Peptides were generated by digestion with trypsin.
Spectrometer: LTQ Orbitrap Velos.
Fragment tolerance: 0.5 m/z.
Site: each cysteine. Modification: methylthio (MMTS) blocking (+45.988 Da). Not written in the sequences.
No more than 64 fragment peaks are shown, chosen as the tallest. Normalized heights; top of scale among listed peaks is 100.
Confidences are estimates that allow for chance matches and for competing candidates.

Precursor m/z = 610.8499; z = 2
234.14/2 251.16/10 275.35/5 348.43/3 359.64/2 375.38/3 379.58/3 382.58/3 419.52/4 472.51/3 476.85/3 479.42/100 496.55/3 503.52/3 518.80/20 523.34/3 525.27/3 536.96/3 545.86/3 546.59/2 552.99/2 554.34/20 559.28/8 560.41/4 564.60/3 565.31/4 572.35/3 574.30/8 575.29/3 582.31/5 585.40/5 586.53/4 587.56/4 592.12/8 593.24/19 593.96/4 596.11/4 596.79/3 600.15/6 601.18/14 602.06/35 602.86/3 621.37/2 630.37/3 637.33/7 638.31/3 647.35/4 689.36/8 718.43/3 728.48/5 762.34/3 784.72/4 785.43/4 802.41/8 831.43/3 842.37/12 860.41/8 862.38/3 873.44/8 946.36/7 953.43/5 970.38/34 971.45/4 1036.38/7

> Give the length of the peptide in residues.
11 amino acid residues.

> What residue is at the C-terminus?
K (lysine).

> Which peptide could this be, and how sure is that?
ALYALDALDKK
Certainty: 99%

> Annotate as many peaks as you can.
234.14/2[unknown] 251.16/10[unknown] 275.35/5[unknown] 348.43/3[unknown] 359.64/2[unknown] 375.38/3[unknown] 379.58/3[unknown] 382.58/3[unknown] 419.52/4[unknown] 472.51/3[unknown] 476.85/3[unknown] 479.42/100[unknown] 496.55/3[unknown] 503.52/3[unknown] 518.80/20[y9^2+] 523.34/3[unknown] 525.27/3[unknown] 536.96/3[unknown] 545.86/3[unknown] 546.59/2[unknown] 552.99/2[unknown] 554.34/20[unknown] 559.28/8[unknown] 560.41/4[unknown] 564.60/3[unknown] 565.31/4[unknown] 572.35/3[unknown] 574.30/8[y5] 575.29/3[unknown] 582.31/5[unknown] 585.40/5[unknown] 586.53/4[unknown] 587.56/4[unknown] 592.12/8[unknown] 593.24/19[unknown] 593.96/4[unknown] 596.11/4[unknown] 596.79/3[unknown] 600.15/6[unknown] 601.18/14[unknown] 602.06/35[prec-H2O^2+] 602.86/3[unknown] 621.37/2[unknown] 630.37/3[unknown] 637.33/7[unknown] 638.31/3[unknown] 647.35/4[b6] 689.36/8[y6] 718.43/3[b7] 728.48/5[unknown] 762.34/3[unknown] 784.72/4[unknown] 785.43/4[y7-NH3] 802.41/8[y7] 831.43/3[b8] 842.37/12[unknown] 860.41/8[unknown] 862.38/3[unknown] 873.44/8[y8] 946.36/7[b9] 953.43/5[unknown] 970.38/34[unknown] 971.45/4[unknown] 1036.38/7[unknown]

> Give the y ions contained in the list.
y5, y6, y7, y8 and y9.

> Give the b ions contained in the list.
b6, b7, b8 and b9.

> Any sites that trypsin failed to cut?
1 missed: after K10.

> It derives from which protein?
Uncharacterized protein (BEMITA_LOCUS9755, A0A9P0F7H2), residues 86 to 96.